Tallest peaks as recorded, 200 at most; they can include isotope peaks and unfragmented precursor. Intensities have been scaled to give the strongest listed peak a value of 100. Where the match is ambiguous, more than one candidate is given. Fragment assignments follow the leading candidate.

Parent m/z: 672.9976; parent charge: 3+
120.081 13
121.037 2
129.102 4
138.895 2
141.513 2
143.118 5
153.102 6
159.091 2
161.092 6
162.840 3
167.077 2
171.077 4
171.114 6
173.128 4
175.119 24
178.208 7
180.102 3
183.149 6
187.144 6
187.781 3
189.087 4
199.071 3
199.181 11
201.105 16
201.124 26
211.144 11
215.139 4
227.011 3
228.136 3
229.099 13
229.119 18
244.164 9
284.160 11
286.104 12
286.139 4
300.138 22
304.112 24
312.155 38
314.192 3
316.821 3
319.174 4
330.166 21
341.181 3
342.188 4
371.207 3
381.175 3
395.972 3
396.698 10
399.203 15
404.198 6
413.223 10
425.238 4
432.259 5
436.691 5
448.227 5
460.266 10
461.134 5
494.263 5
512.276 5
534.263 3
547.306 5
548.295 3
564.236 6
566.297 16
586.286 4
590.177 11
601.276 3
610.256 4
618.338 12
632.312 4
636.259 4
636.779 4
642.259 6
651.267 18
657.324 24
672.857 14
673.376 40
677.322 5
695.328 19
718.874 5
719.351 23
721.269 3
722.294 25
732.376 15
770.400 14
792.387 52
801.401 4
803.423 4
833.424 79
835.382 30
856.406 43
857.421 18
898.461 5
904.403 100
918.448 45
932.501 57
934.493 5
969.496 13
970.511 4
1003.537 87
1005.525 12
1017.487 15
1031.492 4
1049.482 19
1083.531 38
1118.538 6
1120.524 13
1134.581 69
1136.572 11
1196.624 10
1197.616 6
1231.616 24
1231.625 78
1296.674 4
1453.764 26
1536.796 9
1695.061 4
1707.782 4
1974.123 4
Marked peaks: 175.12 is y1 | 460.27 is y3 | 632.31 is y5 | 719.35 is y6 | 856.41 is y7 | 969.50 is y8 | 1083.53 is y9 | 1196.62 is y10 | 1453.76 is y13 | 189.09 is b2 | 304.11 is b3 | 564.24 is b5 | 722.29 is b7 | 718.87 is y13-NH3(2+) | 1536.80 is y14-CH4SO | 792.39 is y14-NH3(2+) | 171.08 is b2-H2O | 286.10 is b3-H2O | 1031.49 is b10-NH3 | 161.09 is a2 | 159.09 is imm(W)
Top candidate: TSDLM[Oxidation]GTVINIHSGDWVR
Confidence: very strong, 99%
PTMs: oxidation on M5; Formula: C86H137N25O29S; Mass error: -1.2 ppm; Share of listed intensity explained: 21%; Backbone bonds with an ion: 12 of 17; Precursor neutral mass: 2015.971 Da

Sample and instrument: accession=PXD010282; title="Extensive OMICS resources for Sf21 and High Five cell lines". Organisms in this study: Spodoptera frugiperda and Trichoplusia ni. Sample details: strain: High Five; material: cells; extract: tryptic peptides, high pH reversed-phase prefractionated; method: MaxQuant Andromeda peak list, HCD FTMS. enzyme=trypsin. Processing: isotope clusters collapsed and converted to charge 1; other peaks left as measured.